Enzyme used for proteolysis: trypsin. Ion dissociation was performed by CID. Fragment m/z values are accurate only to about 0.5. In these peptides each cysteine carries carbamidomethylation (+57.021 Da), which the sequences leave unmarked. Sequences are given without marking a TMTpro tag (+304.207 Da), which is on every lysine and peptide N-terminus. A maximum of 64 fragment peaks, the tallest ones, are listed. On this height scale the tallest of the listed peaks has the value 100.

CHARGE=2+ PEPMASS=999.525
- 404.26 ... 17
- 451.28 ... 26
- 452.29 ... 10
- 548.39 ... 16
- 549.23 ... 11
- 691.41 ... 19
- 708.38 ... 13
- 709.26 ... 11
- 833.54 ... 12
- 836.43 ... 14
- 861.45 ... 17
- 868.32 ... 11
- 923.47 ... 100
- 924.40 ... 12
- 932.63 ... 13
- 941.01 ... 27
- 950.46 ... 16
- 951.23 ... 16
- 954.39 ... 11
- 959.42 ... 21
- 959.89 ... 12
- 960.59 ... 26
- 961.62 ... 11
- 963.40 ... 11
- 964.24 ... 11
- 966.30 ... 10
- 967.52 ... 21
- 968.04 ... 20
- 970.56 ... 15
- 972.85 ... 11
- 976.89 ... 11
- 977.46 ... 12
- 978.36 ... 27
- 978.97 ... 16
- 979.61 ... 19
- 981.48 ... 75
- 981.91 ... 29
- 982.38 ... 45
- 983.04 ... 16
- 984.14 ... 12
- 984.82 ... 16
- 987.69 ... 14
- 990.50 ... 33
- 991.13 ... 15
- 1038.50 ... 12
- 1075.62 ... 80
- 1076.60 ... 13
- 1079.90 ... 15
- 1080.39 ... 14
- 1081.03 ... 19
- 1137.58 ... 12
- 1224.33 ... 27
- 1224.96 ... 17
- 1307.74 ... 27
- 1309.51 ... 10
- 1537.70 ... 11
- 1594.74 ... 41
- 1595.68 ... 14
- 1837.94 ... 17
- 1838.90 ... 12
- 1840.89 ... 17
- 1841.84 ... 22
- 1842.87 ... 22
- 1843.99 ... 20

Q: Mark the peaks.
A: y(7) at 836.43, y(8) +S at 923.47, y(9) +D at 1038.50, y(10) +V at 1137.58, y(12) +GL at 1307.74, y(14) +TE at 1537.70, y(15) +G at 1594.74, b(1) +V at 404.26, b(4) +GTE at 691.41, b(6) +GL at 861.45, b(7) +V at 960.59, b(8) +D at 1075.62, a(6) at 833.54, a(7) at 932.63, parent-H2O++ at 990.50, y(8) isotope at 924.40, b(7) isotope at 961.62, b(8) isotope at 1076.60, y(15) isotope at 1595.68

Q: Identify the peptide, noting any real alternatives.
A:
* VGTEGLVDSFSQGLER - 0.99